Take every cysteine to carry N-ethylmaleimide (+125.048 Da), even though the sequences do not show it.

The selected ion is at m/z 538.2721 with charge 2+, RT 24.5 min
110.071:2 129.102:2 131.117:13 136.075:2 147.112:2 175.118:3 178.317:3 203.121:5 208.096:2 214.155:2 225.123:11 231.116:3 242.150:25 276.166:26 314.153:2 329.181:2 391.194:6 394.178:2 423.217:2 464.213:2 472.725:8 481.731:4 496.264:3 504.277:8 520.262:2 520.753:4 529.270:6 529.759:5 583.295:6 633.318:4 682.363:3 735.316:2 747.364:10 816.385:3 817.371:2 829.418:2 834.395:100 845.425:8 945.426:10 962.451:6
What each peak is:
175.118 → y(1)
276.166 → y(2)
391.194 → y(3)
504.277 → y(4)
633.318 → y(5)
747.364 → y(6)
834.395 → y(7)
962.451 → y(8)
481.731 → y(8)(2+)
242.150 → b(2)
329.181 → b(3)
816.385 → y(7)-H2O
817.371 → y(7)-NH3
945.426 → y(8)-NH3
472.725 → y(8)-H2O(2+)
225.123 → b(2)-NH3
214.155 → a(2)
529.270 → precursor-H2O(2+)
529.759 → precursor-NH3(2+)
Proposed peptide: LQSNELDTR - almost certain
Molecular formula: C43H74N14O18; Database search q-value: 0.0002; Residues the ladder does not order: none

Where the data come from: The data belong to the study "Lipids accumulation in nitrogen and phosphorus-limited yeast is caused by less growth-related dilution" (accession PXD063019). The study's record names Yarrowia lipolytica and Rhodotorula toruloides. Conditions of this sample: strain: IFO0880; material: cells; method: label-free data-dependent acquisition, Orbitrap Fusion Lumos. Proteolysis was carried out with trypsin. The technique used to fragment the peptides was HCD.